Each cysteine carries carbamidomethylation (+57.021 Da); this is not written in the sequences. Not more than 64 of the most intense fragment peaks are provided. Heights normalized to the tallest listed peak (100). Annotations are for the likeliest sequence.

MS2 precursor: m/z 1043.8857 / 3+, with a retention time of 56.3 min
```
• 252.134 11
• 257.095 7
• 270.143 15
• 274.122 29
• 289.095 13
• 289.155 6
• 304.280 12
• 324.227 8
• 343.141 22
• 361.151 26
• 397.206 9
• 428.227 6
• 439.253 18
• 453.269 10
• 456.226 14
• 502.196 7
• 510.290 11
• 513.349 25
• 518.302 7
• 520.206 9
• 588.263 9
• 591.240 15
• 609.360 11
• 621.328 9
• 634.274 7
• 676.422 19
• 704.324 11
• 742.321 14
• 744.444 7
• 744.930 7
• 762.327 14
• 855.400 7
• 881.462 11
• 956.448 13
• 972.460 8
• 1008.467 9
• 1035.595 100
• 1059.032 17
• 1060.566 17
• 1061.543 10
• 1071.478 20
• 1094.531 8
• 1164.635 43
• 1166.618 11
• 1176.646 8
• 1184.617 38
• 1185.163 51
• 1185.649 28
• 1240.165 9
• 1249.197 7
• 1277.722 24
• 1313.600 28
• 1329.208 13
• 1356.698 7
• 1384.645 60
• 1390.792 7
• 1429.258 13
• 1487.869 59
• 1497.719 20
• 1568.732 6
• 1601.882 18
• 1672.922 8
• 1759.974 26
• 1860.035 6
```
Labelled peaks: 513.35 y4+ | 676.42 y5+ +Y | 1035.60 y8+ +PYV | 518.30 y8++ | 1164.64 y9+ +E | 1277.72 y10+ +L | 1390.79 y11+ +L | 1487.87 y12+ +P | 744.44 y12++ | 1601.88 y13+ +N | 1672.92 y14+ +A | 1759.97 y15+ +S | 274.12 b2+ +LC | 361.15 b3+ +S | 634.27 b5+ +LC | 762.33 b6+ +Q | 972.46 b8+ +PL | 1240.17 y22-NH3++ | 343.14 b3-H2O+ | 456.23 b4-H2O+ | 289.10 internal-CQ | 324.23 internal-PLL | 439.25 internal-PLLD | 453.27 internal-PLLE | 510.29 internal-PLLDA | 609.36 internal-PLLDAV
Best hit: LCSLCQPLLDAVSANPLLEPYVYPLKR
Confidence: near certain
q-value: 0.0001; Protein match: Putative eukaryotic initiation factor-3 subunit 10 (TGGT1_201680, S7WB14); Residues: 433-459; Taxon: Toxoplasma gondii

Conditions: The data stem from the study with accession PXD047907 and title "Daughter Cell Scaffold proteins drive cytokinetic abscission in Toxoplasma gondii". The sample was sourced from Toxoplasma gondii GT1. Sample conditions: material: tachyzoites. Digestion protease: trypsin. The mass spectrometer used for acquisition was Q Exactive.